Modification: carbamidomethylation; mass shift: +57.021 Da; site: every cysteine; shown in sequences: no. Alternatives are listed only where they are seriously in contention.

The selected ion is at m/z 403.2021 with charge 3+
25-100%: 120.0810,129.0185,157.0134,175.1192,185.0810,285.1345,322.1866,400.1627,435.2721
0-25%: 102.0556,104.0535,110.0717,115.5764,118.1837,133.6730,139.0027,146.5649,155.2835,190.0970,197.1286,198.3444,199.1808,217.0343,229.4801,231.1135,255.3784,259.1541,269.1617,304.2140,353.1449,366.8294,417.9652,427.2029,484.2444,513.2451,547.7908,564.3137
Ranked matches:
#1 FHDLMELFR [firm, 99%]
Elemental formula: C56H82N14O14S | Calculated mass: 1206.5856 Da | Explained intensity: 47% | Cleavages seen: 7 of 8 | Observed mass: 1206.584 Da
What each peak is: 102.0556 = immonium E | 104.0535 = immonium M | 110.0717 = immonium H | 120.0810 = immonium F | 175.1192 = y1 | 285.1345 = b2 | 322.1866 = y2 | 400.1627 = b3 | 435.2721 = y3 | 513.2451 = b4 | 564.3137 = y4

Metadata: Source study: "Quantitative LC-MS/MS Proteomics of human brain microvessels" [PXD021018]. The sample under study is from Homo sapiens. Sample details: material: brain microvessels; extract: tryptic peptides (FASP). The digest was prepared with trypsin. The instrument was Q Exactive HF, and the fragmentation method was HCD.